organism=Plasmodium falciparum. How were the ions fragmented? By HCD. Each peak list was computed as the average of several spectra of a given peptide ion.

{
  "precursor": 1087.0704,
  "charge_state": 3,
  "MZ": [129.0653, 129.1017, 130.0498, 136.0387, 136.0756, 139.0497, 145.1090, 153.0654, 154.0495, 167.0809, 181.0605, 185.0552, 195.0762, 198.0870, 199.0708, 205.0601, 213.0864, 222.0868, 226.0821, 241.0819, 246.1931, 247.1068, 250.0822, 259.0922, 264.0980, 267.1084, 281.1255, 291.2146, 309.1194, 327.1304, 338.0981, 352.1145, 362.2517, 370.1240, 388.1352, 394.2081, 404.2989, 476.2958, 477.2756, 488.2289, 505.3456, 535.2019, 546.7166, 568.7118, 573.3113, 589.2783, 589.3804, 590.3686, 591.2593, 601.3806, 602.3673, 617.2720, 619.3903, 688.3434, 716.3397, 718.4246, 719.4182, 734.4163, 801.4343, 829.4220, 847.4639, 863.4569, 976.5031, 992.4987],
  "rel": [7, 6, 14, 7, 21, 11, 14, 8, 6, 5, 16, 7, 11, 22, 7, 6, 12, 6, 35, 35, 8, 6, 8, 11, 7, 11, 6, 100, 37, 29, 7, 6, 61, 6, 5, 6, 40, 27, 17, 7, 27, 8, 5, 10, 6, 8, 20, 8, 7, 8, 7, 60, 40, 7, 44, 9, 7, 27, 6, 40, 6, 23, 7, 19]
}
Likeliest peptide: [+144.1021]-E[-18.0106]GM[+15.9949]EVLS[+79.9663]S[+79.9663]DEEEEEEY[+79.9663]EEDNTLK[+144.1021] - 90%
Mods: an iTRAQ 4-plex tag on the N-terminus, cyclisation to pyroglutamate on E1, oxidation on M3, phosphorylation on S7, phosphorylation on S8, phosphorylation on Y16 and an iTRAQ 4-plex tag on K23 | Molecular formula: C119[13C]6H194N27[15N]2O64P3S | Intensity explained: 32% | Protein: Acidic leucine-rich nuclear phosphoprotein 32-related protein (PF14_0257, Q8ILI6) | Residues: 168-190 | Organism: Plasmodium falciparum | Order taken from the database: E1-Y16
What each peak is: 291.2146 -> y1, 404.2989 -> y2, 505.3456 -> y3, 619.3903 -> y4, 734.4163 -> y5, 863.4569 -> y6, 992.4987 -> y7, 601.3806 -> y4-H2O, 602.3673 -> y4-NH3, 370.1240 -> internal EEE-H2O, 388.1352 -> internal EEE, 136.0756 -> Y immonium, 145.1090 -> tag ion